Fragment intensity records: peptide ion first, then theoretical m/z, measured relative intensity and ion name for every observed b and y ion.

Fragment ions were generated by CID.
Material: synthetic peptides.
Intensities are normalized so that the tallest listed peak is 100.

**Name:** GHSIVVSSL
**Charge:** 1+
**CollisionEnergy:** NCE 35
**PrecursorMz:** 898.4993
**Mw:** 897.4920
# MZ,I(rel),ion
282.120,2,b3
395.204,9,b4
405.234,2,y4
494.272,51,b5
504.303,3,y5
593.341,100,b6
617.387,3,y6
680.373,67,b7
704.419,6,y7
767.405,72,b8
841.478,1,y8

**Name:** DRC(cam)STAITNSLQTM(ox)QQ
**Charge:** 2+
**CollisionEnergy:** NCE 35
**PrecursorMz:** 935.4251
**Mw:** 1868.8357
# MZ,I(rel),ion
275.135,2,y2
422.170,6,y3
432.166,1,b3
519.198,2,b4
523.218,16,y4
620.246,9,b5
651.277,13,y5
674.320,1,b12^2
691.283,23,b6
764.361,10,y6
798.361,3,b14^2
804.367,100,b7
851.393,17,y7
862.391,22,b15^2
877.912,6,y15^2
905.415,28,b8
965.436,13,y8
1019.457,30,b9
1066.483,57,y9
1106.490,14,b10
1179.567,15,y10
1219.574,39,b11
1250.604,6,y11
1347.632,37,b12
1351.652,2,y12
1438.684,1,y13
1448.680,11,b13
1595.715,11,b14
1598.715,2,y14

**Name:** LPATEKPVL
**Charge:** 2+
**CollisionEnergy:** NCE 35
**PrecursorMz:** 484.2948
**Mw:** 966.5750
# MZ,I(rel),ion
211.144,7,b2
282.181,3,b3
328.223,3,y3
383.229,3,b4
418.747,44,b8^2
427.753,100,y8^2
456.318,4,y4
512.271,3,b5
585.361,6,y5
640.366,3,b6
686.408,12,y6
757.445,23,y7
836.488,6,b8
854.498,5,y8

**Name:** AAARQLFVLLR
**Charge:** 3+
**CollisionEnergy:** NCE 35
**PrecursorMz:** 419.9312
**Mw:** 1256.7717
# MZ,I(rel),ion
143.081,5,b2
175.119,3,y1
185.614,3,b4^2
201.147,3,y3^2
249.643,2,b5^2
250.681,17,y4^2
288.203,28,y2
306.185,28,b6^2
324.216,19,y5^2
370.220,9,b4
379.719,71,b7^2
380.758,39,y6^2
401.287,78,y3
429.253,20,b8^2
444.787,1,y7^2
485.795,12,b9^2
498.278,5,b5
500.355,100,y4
522.837,4,y8^2
542.337,3,b10^2
558.356,93,y9^2
593.875,5,y10^2
611.362,20,b6
647.424,31,y5
758.431,18,b7
760.508,2,y6
857.499,5,b8

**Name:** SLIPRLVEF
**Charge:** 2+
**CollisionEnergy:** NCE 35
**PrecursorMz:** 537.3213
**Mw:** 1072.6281
# MZ,I(rel),ion
166.086,5,y1
201.123,23,b2
295.129,5,y2
314.207,30,b3
380.721,3,y6^2
390.261,2,b7^2
437.263,16,y7^2
454.782,14,b8^2
493.805,1,y8^2
507.281,1,y4
680.445,2,b6
760.435,100,y6
779.514,18,b7
873.519,17,y7
908.556,15,b8

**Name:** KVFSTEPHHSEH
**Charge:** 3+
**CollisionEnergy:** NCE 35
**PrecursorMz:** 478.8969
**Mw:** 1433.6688
# MZ,I(rel),ion
156.077,19,y1
228.171,3,b2
231.639,3,b4^2
255.109,3,y4^2
282.163,4,b5^2
285.119,2,y2
323.638,4,y5^2
346.684,2,b6^2
372.151,63,y3
375.239,3,b3
395.211,4,b7^2
436.686,10,y7^2
462.271,21,b4
463.740,36,b8^2
487.210,6,y8^2
509.210,15,y4
530.726,11,y9^2
532.270,6,b9^2
563.319,6,b5
575.786,10,b10^2
604.260,46,y10^2
640.307,33,b11^2
646.269,4,y5
653.794,100,y11^2
692.361,16,b6
743.322,11,y6
872.365,2,y7
926.473,1,b8

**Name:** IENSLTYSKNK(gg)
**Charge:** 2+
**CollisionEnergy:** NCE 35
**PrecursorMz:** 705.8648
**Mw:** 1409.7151
# MZ,I(rel),ion
243.134,7,b2
261.156,10,y1
357.177,6,b3
375.199,14,y2
427.722,2,y6^2
444.209,8,b4
503.294,17,y3
518.769,1,b9^2
527.780,4,y8^2
557.293,13,b5
575.791,6,b10^2
584.801,20,y9^2
590.326,45,y4
649.323,24,y10^2
658.341,6,b6
753.389,51,y5
821.404,5,b7
854.437,100,y6
908.436,3,b8
967.521,15,y7
1036.531,7,b9
1054.553,10,y8
1150.574,12,b10
1168.596,11,y9